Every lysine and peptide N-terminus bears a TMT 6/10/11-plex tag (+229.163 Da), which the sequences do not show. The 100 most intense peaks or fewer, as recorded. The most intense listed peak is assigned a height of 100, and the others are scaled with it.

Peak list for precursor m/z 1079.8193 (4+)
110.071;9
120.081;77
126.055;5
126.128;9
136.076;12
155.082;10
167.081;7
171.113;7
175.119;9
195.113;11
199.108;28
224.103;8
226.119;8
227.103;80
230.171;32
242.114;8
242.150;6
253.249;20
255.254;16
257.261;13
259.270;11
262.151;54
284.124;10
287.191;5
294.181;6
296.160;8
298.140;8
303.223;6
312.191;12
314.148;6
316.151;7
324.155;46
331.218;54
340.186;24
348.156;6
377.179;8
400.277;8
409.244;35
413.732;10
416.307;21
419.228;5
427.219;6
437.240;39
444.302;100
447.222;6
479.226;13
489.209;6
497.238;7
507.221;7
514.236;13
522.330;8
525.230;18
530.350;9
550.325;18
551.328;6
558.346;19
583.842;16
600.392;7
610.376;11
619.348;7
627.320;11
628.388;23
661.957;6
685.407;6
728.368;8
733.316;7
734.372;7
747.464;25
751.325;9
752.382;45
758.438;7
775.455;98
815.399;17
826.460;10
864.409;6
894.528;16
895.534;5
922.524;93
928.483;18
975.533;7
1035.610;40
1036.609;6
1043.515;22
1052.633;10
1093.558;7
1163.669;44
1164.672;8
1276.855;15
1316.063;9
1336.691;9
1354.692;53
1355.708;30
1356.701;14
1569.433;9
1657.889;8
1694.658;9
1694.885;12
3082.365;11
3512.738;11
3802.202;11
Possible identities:
#1 TIPSFFIQPPEILSDLAPGSGPEPEIPTIDLSTLHDSR, 90%
Mods: only the fixed ones; Molecular formula: C193[13C]4H308N45[15N]O62; Monoisotopic mass: 4315.2467 Da; Mass error: +0.3 ppm; Intensity explained: 71%; Backbone bonds with an ion: 17 of 37; Protein: Fe2OG dioxygenase domain-containing protein (KIW84_061262, A0A9D4W1Y6); Protein's organism: Pisum sativum; Observed mass: 4315.248 Da; Order not shown by the fragments: P3-S4, P9-I26, P27-I29
Fragment ions: y1+ = 175.119; y2+ = 262.151; y3+ = 377.179; y4+ = 514.236; y5+ = 627.320; y6+ = 728.368; y7+ = 815.399; y8+ = 928.483; y9+ = 1043.515; y12+ = 1354.692; b1+ = 331.218; b2+ = 444.302; b4+ = 628.388; b5+ = 775.455; b6+ = 922.524; b7+ = 1035.610; b8+ = 1163.669; y12-H2O+ = 1336.691; b4-H2O+ = 610.376; a1+ = 303.223; a2+ = 416.307; a4+ = 600.392; a5+ = 747.464; a6+ = 894.528; internal PG = 155.082; internal PT-CO = 171.113; internal PP = 195.113; internal PT = 199.108; internal PGS-H2O = 224.103; internal QP = 226.119; internal PE = 227.103; internal PGS = 242.114; internal IQ = 242.150; internal GPE = 284.124; internal IPT-H2O = 294.181; internal LSD-H2O = 298.140; internal IPT = 312.191; internal LSD = 316.151; internal PPE = 324.155; internal PEI = 340.186; internal PTID = 427.219; internal PPEI = 437.240; internal PSFF = 479.226; internal PGSGPE = 525.230; internal PPEIL = 550.325; immonium H = 110.071; immonium F = 120.081; tag ion = 230.171; reporter ion = 126.128; internal PPEIL isotope = 551.328; a6+ isotope = 895.534; b7+ isotope = 1036.609; b8+ isotope = 1164.672

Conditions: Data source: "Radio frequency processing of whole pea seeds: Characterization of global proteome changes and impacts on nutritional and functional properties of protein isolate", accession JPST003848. The sample comes from Lathyrus oleraceus subsp. oleraceus. Recorded for this sample: material: seed protein isolate. The protease used was trypsin. The mass spectrometer used for acquisition was Q Exactive.